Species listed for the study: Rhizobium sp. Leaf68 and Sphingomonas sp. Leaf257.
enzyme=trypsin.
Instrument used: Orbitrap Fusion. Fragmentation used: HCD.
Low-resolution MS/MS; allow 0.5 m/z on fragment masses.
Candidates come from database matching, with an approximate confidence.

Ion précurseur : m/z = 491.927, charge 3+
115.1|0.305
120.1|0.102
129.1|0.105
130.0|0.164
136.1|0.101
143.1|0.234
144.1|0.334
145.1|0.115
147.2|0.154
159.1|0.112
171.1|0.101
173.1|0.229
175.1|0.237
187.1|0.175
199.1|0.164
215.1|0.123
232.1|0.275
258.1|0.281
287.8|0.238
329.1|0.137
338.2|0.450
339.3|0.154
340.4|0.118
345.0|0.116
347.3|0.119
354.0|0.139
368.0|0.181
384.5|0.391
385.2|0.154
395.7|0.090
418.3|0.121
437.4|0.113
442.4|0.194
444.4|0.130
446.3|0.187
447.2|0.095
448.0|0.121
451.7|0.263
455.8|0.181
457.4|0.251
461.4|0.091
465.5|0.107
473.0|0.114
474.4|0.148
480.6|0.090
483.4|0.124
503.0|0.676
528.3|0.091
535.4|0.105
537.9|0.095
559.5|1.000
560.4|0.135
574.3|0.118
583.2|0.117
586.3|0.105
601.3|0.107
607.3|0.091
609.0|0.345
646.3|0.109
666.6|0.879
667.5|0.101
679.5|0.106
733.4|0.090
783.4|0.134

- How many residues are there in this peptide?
  It contains 14 residues.

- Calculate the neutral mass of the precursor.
  First m/z − 1.00728, then × 3: 1472.759 Da.

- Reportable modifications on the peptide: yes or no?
  Nope.

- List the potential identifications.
  AADVILTTDRGEGR
Est. probability: 0.99

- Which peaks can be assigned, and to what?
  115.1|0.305 a2
120.1|0.102 ?
129.1|0.105 ?
130.0|0.164 ?
136.1|0.101 ?
143.1|0.234 b2
144.1|0.334 ?
145.1|0.115 ?
147.2|0.154 ?
159.1|0.112 ?
171.1|0.101 ?
173.1|0.229 ?
175.1|0.237 y1
187.1|0.175 ?
199.1|0.164 ?
215.1|0.123 ?
232.1|0.275 y2
258.1|0.281 b3
287.8|0.238 ?
329.1|0.137 ?
338.2|0.450 ?
339.3|0.154 ?
340.4|0.118 ?
345.0|0.116 ?
347.3|0.119 ?
354.0|0.139 ?
368.0|0.181 ?
384.5|0.391 b8-H2O^2
385.2|0.154 ?
395.7|0.090 y7^2
418.3|0.121 y4
437.4|0.113 ?
442.4|0.194 ?
444.4|0.130 ?
446.3|0.187 y8^2
447.2|0.095 ?
448.0|0.121 ?
451.7|0.263 ?
455.8|0.181 ?
457.4|0.251 ?
461.4|0.091 ?
465.5|0.107 ?
473.0|0.114 ?
474.4|0.148 ?
480.6|0.090 ?
483.4|0.124 ?
503.0|0.676 y9^2
528.3|0.091 ?
535.4|0.105 ?
537.9|0.095 ?
559.5|1.000 y10^2
560.4|0.135 ?
574.3|0.118 y5
583.2|0.117 b6
586.3|0.105 ?
601.3|0.107 ?
607.3|0.091 ?
609.0|0.345 y11^2
646.3|0.109 ?
666.6|0.879 y12^2
667.5|0.101 ?
679.5|0.106 ?
733.4|0.090 ?
783.4|0.134 ?

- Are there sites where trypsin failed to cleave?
  The missed-cleavage count is 1, with no cut after R10.

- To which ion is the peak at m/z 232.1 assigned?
  The m/z 232.1 peak is y2, meaning the last 2 residues (GR), charge 1+.